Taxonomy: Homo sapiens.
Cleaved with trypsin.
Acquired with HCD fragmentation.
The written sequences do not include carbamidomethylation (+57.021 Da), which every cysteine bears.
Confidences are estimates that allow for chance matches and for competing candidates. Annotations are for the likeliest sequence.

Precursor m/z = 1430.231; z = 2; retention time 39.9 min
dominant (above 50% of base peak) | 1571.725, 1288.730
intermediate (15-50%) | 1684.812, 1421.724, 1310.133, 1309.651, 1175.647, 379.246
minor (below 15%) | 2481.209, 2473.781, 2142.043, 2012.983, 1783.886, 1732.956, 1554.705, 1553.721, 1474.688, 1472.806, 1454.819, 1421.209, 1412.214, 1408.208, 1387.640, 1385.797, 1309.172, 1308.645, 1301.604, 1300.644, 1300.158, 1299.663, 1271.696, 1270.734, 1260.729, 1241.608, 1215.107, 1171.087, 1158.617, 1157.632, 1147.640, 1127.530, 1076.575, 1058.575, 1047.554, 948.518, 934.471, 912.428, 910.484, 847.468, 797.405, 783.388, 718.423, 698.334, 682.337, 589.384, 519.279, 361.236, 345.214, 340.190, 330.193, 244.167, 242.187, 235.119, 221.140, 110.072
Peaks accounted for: y2 244.167; y3 345.214; y5 519.279; y6 682.337; y7 783.388; y8 912.428; y10 1127.530; y12 1387.640; y13 1474.688; y14 1571.725; y15 1684.812; y16 1783.886; y18 2012.983; y19 2142.043; y22 2481.209; y23²⁺ 1309.651; b2 242.187; b3 379.246; b5 589.384; b6 718.423; b7 847.468; b8 948.518; b9 1076.575; b10 1175.647; b11 1288.730; b13 1472.806; b16²⁺ 910.484; b20²⁺ 1171.087; b23²⁺ 1308.645; y14-H2O 1553.721; y14-NH3 1554.705; y23-H2O²⁺ 1300.644; b3-H2O 361.236; b9-H2O 1058.575; b10-H2O 1157.632; b10-NH3 1158.617; b11-NH3 1271.696; a11 1260.729; prec-H2O²⁺ 1421.209; prec-NH3²⁺ 1421.724; internal HP 235.119; internal PIE 340.190; internal PIEETQ 698.334; imm(H) 110.072
Peptide: KLHPIEETQVIPSPYSQETYSSTPK (99%)
Modifications: none
Share of listed intensity explained: 85%
Bond coverage: 19 of 24
Source protein: Inhibitory synaptic factor 2A (INSYN2A, Q6ZSG2)
Position in protein: 437-461
Order not shown by the fragments: K1-L2, P4-I5, P14-Y15, P24-K25